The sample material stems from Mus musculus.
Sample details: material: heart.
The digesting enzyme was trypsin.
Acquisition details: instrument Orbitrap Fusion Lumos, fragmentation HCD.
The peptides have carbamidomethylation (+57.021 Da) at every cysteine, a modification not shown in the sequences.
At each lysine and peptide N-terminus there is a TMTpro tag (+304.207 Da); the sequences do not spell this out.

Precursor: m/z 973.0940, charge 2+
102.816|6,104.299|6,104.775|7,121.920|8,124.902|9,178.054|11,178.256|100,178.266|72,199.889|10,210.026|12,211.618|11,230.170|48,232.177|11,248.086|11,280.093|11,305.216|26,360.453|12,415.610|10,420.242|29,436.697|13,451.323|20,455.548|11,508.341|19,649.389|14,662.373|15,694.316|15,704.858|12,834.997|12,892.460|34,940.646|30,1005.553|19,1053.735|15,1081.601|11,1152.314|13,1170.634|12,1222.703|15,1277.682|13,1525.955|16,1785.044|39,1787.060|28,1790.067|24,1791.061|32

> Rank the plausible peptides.
DLETEIKGK
Match confidence: secure
Not ruled out: n/a

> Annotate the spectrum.
305.216 = whole tag | 420.242 = b1+ | 451.323 = y1+ | 508.341 = y2+ | 662.373 = b3+ | 892.460 = b5+ | 940.646 = y3+ | 1005.553 = b6+ | 1053.735 = y4+ | 1525.955 = y8+

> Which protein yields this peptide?
Nebulette (Nebl, Q0II04), residues 417 to 425.

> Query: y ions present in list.
y1, y2, y3, y4 and y8.

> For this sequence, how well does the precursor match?
theoretical_mz=973.0929; error=+1.1 ppm.